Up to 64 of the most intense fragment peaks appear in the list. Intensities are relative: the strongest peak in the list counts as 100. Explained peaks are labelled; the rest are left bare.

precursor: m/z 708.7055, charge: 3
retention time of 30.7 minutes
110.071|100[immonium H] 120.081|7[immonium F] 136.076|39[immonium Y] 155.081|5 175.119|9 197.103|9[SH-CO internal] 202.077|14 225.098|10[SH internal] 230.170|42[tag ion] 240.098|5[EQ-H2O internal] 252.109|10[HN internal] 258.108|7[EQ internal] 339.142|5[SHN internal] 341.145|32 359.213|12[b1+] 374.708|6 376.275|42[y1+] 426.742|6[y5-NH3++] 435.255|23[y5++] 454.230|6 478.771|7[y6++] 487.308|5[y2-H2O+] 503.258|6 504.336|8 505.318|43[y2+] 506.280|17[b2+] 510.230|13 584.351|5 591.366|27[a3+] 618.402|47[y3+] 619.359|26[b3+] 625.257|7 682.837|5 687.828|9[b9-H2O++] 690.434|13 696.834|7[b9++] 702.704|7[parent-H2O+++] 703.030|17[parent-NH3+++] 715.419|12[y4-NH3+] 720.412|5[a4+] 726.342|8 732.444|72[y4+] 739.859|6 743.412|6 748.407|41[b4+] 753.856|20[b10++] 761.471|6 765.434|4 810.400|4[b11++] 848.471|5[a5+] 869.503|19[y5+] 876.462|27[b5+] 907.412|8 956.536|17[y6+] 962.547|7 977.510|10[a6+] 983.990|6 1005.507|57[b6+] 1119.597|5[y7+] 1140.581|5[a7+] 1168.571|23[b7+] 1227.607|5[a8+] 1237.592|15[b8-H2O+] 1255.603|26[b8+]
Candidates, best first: {"[TMT6plex]-EFLEQEYSHNLEK[TMT6plex]": "99%"}
Mods: a TMT 6/10/11-plex tag on the N-terminus and a TMT 6/10/11-plex tag on K13
Precursor error: +0.3 ppm
Neutral mass: 2123.095 Da

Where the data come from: The sample was taken from Chryseobacterium sp. P567. Sample conditions: strain: WX1; material: cells; time: 24 h; medium: doxycycline degradation medium. Cleaved with trypsin. Spectra were recorded on Orbitrap Exploris 480 using HCD fragmentation.